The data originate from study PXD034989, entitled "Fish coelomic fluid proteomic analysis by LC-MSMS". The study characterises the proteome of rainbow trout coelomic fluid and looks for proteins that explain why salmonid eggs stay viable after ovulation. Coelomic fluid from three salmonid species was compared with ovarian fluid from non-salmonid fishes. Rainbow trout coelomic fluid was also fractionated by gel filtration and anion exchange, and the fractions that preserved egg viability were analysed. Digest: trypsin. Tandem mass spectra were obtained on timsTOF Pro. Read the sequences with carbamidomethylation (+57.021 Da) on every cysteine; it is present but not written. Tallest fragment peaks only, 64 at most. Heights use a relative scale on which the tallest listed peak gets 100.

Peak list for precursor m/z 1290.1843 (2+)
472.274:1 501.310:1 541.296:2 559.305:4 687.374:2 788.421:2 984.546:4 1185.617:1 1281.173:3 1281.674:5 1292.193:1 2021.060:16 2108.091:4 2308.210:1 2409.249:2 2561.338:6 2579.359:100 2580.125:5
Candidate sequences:
1. AVTSLSPPTDLNVVSNPVTGELNVR | 90%
Mods: none; Chemical formula: C111H187N31O39; Monoisotopic mass: 2578.3602 Da; Bond coverage: 9 of 24; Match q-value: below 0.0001; Precursor neutral mass: 2578.354 Da
Fragment assignments: 501.31 y4 | 687.37 y6 | 788.42 y7 | 984.55 y9 | 1185.62 y11 | 2021.06 y19 | 2108.09 y20 | 2308.21 y22 | 2409.25 y23 | 472.27 b5 | 559.31 b6 | 541.30 b6-H2O | 1281.17 prec-H2O(2+) | 1281.67 prec-NH3(2+) | 2579.36 prec